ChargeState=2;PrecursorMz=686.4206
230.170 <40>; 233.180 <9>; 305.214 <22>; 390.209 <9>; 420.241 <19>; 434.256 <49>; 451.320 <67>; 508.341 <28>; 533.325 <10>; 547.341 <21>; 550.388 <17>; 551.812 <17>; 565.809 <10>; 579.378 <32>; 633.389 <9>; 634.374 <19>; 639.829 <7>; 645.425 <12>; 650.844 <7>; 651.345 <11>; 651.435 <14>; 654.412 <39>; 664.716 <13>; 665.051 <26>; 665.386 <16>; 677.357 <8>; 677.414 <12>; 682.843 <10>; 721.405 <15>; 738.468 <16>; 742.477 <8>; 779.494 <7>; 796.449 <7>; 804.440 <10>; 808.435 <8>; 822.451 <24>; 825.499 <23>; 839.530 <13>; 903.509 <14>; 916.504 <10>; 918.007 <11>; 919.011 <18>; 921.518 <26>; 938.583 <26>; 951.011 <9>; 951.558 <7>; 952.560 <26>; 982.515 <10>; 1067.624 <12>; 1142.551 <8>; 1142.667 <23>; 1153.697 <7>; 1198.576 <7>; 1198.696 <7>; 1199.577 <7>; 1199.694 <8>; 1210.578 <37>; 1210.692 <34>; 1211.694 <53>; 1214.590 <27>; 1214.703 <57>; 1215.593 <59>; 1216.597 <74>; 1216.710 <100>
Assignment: [TMTpro]-ELSSTVK[TMTpro] [0.99]
Modifications: a TMTpro tag on the N-terminus and a TMTpro tag on K7; Calculated mass: 1370.8266 Da; Precursor error: +0.0 ppm; Share of listed intensity explained: 28%; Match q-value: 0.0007; Protein match: Intron Large complex component GCFC2 (GCFC2, P16383); Location: 127-133; Residues the ladder does not order: none
Identified fragments: intact tag = 305.214, b1 = 434.256, y1 = 451.320, b2 = 547.341, y2 = 550.388, b3 = 634.374, y3 = 651.435, precursor-H2O^2 = 677.414, b4 = 721.405, y4 = 738.468, b5-H2O = 804.440, b5 = 822.451, y5 = 825.499, b6-H2O = 903.509, b6 = 921.518, y6 = 938.583

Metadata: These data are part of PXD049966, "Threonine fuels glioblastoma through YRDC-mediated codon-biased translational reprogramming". The biological material was derived from Homo sapiens. Cell pellets lysed in NP-40 buffer with protease and phosphatase inhibitors; 50 µg protein trypsin-digested, TMTpro labelled, fractionated, and analysed on an Orbitrap Fusion Lumos with MS2 acquisition. Sample conditions: strain: GSC456; material: glioblastoma stem cells; health: glioblastoma; fraction: 04. The peptides result from digestion with trypsin. Acquisition details: instrument Orbitrap Fusion Lumos, fragmentation HCD.